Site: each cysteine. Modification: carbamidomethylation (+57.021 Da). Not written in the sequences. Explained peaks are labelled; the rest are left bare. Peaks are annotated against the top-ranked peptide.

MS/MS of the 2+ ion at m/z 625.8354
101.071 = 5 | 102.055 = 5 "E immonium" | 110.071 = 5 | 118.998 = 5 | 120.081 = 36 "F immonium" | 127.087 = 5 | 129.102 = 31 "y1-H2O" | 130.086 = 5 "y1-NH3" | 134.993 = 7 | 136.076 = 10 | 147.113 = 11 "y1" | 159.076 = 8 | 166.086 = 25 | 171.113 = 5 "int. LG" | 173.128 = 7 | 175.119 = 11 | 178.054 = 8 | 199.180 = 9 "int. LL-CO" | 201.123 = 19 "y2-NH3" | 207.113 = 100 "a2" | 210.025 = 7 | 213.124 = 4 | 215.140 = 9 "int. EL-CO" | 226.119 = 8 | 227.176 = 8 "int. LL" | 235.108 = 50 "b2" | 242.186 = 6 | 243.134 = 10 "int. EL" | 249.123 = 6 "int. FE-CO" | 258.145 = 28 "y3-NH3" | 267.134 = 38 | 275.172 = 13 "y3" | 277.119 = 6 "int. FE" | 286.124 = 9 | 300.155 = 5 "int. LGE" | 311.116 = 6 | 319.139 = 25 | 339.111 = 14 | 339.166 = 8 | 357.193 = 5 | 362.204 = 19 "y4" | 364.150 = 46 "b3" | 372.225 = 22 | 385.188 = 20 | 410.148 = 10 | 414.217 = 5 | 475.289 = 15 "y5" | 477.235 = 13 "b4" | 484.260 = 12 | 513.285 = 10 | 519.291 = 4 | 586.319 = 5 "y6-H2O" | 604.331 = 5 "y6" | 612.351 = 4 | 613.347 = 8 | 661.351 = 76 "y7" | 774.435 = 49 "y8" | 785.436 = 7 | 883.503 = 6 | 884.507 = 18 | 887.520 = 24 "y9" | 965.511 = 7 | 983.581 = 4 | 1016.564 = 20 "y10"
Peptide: SFELLGELSGAK
Assignment confidence: 99%
Calculated mass: 1249.6554 Da | Share of listed intensity explained: 63% | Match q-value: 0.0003 | Protein: Ribosomal RNA-processing protein 9 (RRP9, Q06506) | Location: 507-518 | Residues whose order the peaks leave open: S1-F2, G10-A11

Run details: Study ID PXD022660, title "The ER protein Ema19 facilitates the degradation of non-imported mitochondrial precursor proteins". Species in the dataset: Chlamydomonas reinhardtii and Saccharomyces cerevisiae. The study asks how the ER membrane protein Ema19 affects the fate of mitochondrial precursor proteins that fail to be imported in yeast. Recorded for this sample: material: cell lysate; medium: full medium with 2% glucose; extract: GFP-Trap co-immunoprecipitation, on-bead tryptic digest. The proteins were cleaved with trypsin. Instrument = Q Exactive HF. Where isotope peaks gave a fragment's charge, it was converted to its singly charged m/z.